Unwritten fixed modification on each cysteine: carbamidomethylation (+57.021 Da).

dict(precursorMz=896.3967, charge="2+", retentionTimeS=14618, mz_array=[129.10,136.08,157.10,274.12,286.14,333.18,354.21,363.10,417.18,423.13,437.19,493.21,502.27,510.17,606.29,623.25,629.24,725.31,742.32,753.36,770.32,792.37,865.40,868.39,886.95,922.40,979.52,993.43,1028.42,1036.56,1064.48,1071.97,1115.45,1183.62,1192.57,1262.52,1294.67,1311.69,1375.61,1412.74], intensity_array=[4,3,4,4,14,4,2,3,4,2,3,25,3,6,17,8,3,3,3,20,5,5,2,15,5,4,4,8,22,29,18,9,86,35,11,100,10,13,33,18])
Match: GVEMLFSCDFLCADK 0.99
Calculated mass: 1790.7678 Da
Mass error: +6.2 ppm
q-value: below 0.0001
Neutral mass: 1790.779 Da
Stretches of unproven order: G1-V2, A13-K15
Explained peaks: y(10) at 1262.52; y(9) at 1115.45; y(11) at 1375.61; y(4) at 493.21; y(8) at 1028.42; y(6) at 753.36; y(5) at 606.29; y(7) at 868.39; b(3) at 286.14; y(10)-NH3++ at 623.25; internal FSCD at 510.17; b(2) at 157.10; b(4) at 417.18; internal LC at 274.12; a(2) at 129.10; y(3) at 333.18; internal SCD at 363.10; internal CDF at 423.13

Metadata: Organisms in this study: Homo sapiens and Toxoplasma gondii RH. Proteins were proteolysed with trypsin. Instrument: Q Exactive HF.